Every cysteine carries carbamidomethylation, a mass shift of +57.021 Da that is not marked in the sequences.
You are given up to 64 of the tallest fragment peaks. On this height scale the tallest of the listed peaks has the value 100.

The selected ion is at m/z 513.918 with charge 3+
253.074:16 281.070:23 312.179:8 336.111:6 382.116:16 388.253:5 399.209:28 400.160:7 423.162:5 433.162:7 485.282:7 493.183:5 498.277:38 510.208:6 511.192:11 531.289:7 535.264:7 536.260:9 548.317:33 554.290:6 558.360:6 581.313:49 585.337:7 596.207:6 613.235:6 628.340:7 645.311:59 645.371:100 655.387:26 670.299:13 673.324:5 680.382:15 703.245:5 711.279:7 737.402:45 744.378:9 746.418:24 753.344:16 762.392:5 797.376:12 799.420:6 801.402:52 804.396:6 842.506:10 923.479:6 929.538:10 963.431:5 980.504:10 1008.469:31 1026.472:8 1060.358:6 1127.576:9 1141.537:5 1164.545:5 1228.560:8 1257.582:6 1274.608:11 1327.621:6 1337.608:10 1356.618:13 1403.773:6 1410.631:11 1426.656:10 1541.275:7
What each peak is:
  312.179 y2
  399.209 y3
  498.277 y4
  645.311 y5
  744.378 y6
  801.402 y7
  1426.656 y13
  1141.537 b11
  1228.560 b12
  581.313 y5-CH4SO
  680.382 y6-CH4SO
  737.402 y7-CH4SO
  923.479 y8-CH4SO
  980.504 y9-CH4SO
  1337.608 y12-H2O
  535.264 b6-H2O
Candidate: LAQS(-18.01)NGWGVM(+15.99)VSHR
Confidence in the match: likely
Could also be: -

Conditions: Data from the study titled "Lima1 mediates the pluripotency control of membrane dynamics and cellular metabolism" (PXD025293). Source species: Mus musculus. The proteins were cleaved with trypsin. Note that the instrument was timsTOF Pro. These are deconvoluted peaks, so an ion of higher charge, the precursor included, can appear at its 1+ m/z.